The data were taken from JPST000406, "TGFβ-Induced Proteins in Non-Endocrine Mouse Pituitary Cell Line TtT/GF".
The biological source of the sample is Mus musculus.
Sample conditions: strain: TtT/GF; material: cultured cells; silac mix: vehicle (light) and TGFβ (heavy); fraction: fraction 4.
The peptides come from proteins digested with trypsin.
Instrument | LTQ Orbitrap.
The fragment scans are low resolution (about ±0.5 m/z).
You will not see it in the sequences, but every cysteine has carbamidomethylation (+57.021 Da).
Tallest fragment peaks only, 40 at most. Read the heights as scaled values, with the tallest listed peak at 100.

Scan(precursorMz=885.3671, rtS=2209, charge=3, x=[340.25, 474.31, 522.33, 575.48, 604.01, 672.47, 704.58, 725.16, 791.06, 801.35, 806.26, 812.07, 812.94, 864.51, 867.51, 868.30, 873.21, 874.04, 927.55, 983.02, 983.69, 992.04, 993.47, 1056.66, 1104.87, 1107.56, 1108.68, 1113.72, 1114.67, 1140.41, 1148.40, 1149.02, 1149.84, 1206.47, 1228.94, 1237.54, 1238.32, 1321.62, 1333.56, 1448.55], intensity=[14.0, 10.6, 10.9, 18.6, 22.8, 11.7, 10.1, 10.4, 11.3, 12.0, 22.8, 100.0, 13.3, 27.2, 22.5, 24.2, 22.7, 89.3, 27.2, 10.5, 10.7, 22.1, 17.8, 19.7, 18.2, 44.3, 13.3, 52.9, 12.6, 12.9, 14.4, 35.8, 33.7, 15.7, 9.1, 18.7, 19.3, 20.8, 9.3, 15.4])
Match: GYHANEEGSECVDVNECETGVHR(+6)
Probability correct: 99%
Modifications: a heavy SILAC label on R23; Chemical formula: C99[13C]6H158N34O43S2; Monoisotopic mass: 2653.0865 Da; Error: -2.6 ppm; Matched intensity: 61%; Backbone bonds with an ion: 15 of 22; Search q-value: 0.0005; Protein: Fibulin-2 (Fbln2, P37889); Measured neutral mass: 2653.079 Da
Assignments: b3-H2O (340.25), y4 (474.31), y5 (575.48), y10^2 (604.01), b13^2 (725.16), y13^2 (791.06), b7 (801.35), y21^3 (812.07), y7 (864.51), y16^2 (927.55), y17-H2O^2 (983.02), y17^2 (992.04), y8 (993.47), y18^2 (1056.66), y9 (1107.56), y9 isotope (1108.68), y19^2 (1113.72), y20^2 (1149.02), y10 or a11 (1206.47), b22^2 (1237.54), y11 (1321.62), b12 (1333.56), b13 (1448.55)